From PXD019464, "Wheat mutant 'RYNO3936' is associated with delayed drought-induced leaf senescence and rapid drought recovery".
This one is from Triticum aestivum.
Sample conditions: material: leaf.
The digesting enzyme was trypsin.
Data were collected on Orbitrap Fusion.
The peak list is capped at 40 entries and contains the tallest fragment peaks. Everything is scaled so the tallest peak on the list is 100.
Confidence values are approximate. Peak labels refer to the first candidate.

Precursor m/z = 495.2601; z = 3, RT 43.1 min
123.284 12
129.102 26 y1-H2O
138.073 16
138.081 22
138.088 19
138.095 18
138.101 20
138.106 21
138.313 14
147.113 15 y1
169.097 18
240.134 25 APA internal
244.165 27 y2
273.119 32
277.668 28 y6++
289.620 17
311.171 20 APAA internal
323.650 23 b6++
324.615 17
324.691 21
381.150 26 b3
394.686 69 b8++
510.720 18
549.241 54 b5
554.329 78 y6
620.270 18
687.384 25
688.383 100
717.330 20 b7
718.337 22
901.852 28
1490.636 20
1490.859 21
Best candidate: DH(cam)APAPAAAAPAAAPK, probability 35%; else (cam)-DHAPAPAAAAPAAAPK, probability 25%; else D(cam)HAPAPAAAAPAAAPK, probability 10%; else anything else, probability 30%
The doubt is over which residue is modified.
Precursor neutral mass: 1482.758 Da